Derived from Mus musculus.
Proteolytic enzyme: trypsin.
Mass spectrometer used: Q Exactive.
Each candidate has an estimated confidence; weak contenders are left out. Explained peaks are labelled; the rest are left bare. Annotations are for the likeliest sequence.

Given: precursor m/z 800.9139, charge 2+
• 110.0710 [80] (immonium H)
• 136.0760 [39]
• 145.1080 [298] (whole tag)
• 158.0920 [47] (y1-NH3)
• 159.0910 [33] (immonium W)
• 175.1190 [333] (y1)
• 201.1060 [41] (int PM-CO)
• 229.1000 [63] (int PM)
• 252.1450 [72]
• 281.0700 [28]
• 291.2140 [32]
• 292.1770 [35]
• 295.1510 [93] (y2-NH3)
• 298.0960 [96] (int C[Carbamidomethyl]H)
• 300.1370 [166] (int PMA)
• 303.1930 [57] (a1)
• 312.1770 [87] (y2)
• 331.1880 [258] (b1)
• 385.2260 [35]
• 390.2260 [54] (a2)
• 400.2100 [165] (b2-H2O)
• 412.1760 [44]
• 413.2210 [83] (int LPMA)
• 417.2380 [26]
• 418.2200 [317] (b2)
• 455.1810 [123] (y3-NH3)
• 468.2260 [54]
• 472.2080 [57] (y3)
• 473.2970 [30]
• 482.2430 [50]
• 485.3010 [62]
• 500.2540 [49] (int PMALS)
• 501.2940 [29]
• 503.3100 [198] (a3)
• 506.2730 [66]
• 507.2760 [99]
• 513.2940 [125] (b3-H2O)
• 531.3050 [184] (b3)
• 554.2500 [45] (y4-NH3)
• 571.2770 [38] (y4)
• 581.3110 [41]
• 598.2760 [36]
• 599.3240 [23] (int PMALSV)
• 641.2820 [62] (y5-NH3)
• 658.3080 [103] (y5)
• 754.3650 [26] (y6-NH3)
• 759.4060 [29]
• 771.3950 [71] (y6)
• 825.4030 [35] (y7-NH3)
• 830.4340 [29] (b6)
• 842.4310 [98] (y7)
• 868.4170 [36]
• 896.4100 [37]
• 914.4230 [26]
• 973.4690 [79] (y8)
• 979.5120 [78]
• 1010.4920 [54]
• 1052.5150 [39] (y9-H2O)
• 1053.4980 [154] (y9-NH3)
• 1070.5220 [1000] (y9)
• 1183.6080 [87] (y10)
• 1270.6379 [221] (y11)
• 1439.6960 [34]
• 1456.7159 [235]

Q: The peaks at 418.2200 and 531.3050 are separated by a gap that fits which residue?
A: Observed 113.0850, residue mass 113.0841, matched to leucine or isoleucine (L/I).

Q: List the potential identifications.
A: [iTRAQ4plex]-WSLPMALSVC[Carbamidomethyl]HR
How sure: 99%
Other possibilities: none

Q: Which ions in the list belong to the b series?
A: b1, b2, b3 and b6.

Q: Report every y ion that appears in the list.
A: y1, y2, y3, y4, y5, y6, y7, y8, y9, y10 and y11.

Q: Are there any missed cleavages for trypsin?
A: None present.

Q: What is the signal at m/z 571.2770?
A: What appears at m/z 571.2770 is y4, namely the last 4 residues (VCHR), charge 1+.